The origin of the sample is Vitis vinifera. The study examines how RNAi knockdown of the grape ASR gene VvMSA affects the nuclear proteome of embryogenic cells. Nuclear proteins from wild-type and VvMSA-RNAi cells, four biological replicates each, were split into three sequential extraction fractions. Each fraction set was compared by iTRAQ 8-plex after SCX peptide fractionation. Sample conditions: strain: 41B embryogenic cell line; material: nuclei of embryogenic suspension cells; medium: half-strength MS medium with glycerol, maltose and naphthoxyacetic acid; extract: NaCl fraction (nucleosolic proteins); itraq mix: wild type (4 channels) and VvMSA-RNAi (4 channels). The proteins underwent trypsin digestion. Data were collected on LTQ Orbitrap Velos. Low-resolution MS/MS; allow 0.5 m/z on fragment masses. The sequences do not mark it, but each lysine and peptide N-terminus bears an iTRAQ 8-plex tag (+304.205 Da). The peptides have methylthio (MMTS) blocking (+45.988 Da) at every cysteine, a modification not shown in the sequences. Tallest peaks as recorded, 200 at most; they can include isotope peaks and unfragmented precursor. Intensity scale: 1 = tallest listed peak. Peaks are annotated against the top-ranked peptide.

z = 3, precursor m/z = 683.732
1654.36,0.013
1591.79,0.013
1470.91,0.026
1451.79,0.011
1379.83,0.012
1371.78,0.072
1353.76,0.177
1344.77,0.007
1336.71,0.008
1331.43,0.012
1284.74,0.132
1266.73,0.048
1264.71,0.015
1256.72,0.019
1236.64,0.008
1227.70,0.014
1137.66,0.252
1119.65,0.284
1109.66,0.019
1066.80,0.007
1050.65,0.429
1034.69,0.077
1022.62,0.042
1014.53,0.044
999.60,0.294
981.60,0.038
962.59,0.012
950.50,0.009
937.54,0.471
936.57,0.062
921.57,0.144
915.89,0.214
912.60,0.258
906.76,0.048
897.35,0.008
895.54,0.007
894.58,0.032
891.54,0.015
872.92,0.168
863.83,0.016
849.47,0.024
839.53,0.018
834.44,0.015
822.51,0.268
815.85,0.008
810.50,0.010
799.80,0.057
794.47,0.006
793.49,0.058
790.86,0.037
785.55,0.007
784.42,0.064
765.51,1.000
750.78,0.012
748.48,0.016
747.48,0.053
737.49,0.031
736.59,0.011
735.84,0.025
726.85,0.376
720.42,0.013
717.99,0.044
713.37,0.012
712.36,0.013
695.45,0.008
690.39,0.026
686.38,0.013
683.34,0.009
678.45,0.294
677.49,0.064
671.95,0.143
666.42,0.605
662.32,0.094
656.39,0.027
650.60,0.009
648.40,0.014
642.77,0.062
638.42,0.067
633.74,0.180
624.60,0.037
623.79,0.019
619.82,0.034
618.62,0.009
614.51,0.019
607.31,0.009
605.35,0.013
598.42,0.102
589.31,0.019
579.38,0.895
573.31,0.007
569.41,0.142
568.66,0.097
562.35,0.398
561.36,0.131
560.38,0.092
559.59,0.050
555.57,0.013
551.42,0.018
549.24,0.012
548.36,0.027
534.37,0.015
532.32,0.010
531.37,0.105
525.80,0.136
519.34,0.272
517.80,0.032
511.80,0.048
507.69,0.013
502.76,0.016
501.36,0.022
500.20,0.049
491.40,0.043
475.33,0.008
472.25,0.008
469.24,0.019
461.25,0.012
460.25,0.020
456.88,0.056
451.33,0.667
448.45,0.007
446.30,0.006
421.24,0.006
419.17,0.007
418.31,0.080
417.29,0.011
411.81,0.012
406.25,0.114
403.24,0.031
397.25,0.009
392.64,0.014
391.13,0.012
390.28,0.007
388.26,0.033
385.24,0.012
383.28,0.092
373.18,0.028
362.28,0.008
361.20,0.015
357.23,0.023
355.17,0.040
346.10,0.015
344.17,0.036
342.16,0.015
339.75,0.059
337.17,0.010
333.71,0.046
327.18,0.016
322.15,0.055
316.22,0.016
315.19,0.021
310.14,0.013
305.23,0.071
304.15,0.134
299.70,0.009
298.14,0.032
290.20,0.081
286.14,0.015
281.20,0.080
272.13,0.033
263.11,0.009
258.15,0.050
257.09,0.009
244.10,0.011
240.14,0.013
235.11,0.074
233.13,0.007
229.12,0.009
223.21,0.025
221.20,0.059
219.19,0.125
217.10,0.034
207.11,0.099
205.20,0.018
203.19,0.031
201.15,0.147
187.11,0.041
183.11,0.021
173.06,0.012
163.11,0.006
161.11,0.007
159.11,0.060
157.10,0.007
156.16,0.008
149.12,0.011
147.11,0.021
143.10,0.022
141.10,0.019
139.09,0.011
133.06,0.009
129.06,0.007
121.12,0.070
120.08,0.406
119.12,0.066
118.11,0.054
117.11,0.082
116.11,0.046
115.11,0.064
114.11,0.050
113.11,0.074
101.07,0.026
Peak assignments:
y2++: 290.20
y3++: 339.75
y4++ or b4++: 383.28
b1: 406.25
y1: 451.33
y5++: 456.88
b6-H2O++: 460.25
b2: 519.34
b7++: 525.80
b8-H2O++: 560.38
y2-H2O: 561.36
y2-NH3: 562.35
b8++: 569.41
y2: 579.38
a3: 638.42
b3: 666.42
y3: 678.45
b11-H2O++: 726.85
a4: 737.49
y4 or b4: 765.51
b5 or y12++: 822.51
y5-H2O: 894.58
y5-H2O isotope: 895.54
y5: 912.60
b6: 937.54
y6-H2O: 981.60
y6: 999.60
b7: 1050.65
b8-H2O: 1119.65
b8: 1137.66
y9 or b9: 1284.74
b10-H2O: 1353.76
b10: 1371.78
b11: 1470.91
Peptide: TLFVGN(deam)LSFSVQK
Assignment confidence: almost certain, 98%
Calculated mass: 2048.1768 Da
Cleavages seen: 9 of 12
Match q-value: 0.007
Measured neutral mass: 2048.174 Da